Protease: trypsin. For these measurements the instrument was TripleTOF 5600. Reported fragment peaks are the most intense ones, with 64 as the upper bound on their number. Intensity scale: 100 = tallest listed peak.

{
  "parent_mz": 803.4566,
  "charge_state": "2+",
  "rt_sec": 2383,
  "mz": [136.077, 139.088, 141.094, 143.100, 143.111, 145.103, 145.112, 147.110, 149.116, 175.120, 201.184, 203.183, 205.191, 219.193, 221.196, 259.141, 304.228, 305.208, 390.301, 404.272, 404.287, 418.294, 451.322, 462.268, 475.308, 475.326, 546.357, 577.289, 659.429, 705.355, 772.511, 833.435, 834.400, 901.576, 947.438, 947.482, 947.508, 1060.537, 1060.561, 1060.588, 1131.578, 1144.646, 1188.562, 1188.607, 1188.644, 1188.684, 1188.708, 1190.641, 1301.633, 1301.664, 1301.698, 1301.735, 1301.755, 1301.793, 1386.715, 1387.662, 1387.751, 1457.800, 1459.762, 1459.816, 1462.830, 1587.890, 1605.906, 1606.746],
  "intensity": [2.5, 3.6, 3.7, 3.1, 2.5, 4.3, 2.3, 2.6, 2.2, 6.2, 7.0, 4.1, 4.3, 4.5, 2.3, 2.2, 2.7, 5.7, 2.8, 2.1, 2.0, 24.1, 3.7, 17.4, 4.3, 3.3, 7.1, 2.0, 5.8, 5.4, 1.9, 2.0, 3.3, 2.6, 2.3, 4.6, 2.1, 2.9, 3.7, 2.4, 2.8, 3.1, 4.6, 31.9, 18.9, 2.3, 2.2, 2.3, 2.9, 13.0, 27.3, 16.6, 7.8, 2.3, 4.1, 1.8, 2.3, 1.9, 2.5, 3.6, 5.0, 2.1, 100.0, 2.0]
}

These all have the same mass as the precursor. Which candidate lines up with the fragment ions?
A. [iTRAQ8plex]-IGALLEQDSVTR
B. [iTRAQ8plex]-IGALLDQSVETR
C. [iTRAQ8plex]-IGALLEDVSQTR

A
Matched b and y ions by option: 15 for A, 10 for B and 12 for C.

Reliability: secure
Labelled peaks: {"175.120": "y1", "259.141": "y2-NH3", "390.301": "a1", "418.294": "b1", "462.268": "y4", "475.326": "b2", "546.357": "b3", "577.289": "y5", "659.429": "b4", "705.355": "y6", "772.511": "b5", "834.400": "y7", "901.576": "b6", "947.482": "y8", "1060.561": "y9", "1144.646": "b8", "1188.607": "y11", "1605.906": "prec"}